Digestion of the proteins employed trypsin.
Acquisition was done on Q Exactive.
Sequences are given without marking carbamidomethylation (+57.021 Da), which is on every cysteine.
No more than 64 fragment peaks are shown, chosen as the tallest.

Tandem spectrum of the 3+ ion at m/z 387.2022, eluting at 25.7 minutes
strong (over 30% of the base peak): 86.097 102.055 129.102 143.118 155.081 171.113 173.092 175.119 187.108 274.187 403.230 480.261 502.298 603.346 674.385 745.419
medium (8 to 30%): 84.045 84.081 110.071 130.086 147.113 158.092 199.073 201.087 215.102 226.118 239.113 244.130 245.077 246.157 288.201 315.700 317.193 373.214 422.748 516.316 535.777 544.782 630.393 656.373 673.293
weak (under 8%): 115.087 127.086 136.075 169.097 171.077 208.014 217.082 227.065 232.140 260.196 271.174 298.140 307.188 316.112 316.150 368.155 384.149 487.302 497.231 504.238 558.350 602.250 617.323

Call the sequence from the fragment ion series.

The 3+ precursor ion, m/z 387.2022, has neutral mass 1158.585 Da.

The y ions, taken from the C-terminus, build up from water plus a proton (19.018):
y1 175.119: +156.101 = R
y2 274.187: +99.068 = V
y3 403.230: +129.043 = E
y4 502.298: +99.068 = V
y5 630.393: +128.095 = K
y6 745.419: +115.026 = D
Delta (MH+ - last y): 414.17 = an open gap

b ions in order from the N-terminus, measured from a proton (1.007):
b2 201.087: +200.080 = a gap that fits A + E (order open)
b3 316.112: +115.025 = D

b 316.112 plus y 745.419 differs from the neutral mass plus two protons by 99.07 = V

The steps fix [200.080 Da]DVDKVEVR, where a mass stands for residues that they leave open.

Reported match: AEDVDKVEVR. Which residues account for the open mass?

- AE: calculated 200.080, observed 200.080
The peptide's calculated mass is 1158.588 Da.

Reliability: 0.99
Annotated peaks: 175.119 -> y(1) +R, 274.187 -> y(2) +V, 403.230 -> y(3) +E, 502.298 -> y(4) +V, 630.393 -> y(5) +K, 315.700 -> y(5)²⁺, 745.419 -> y(6) +D, 373.214 -> y(6)²⁺, 422.748 -> y(7)²⁺ +V, 480.261 -> y(8)²⁺ +D, 544.782 -> y(9)²⁺ +E, 201.087 -> b(2) +AE, 316.112 -> b(3) +D, 158.092 -> y(1)-NH3, 307.188 -> y(5)-NH3²⁺, 535.777 -> y(9)-H2O²⁺, 173.092 -> a(2), 84.045 -> imm(E-H2O), 84.081 -> imm(K-NH3), 102.055 -> imm(E)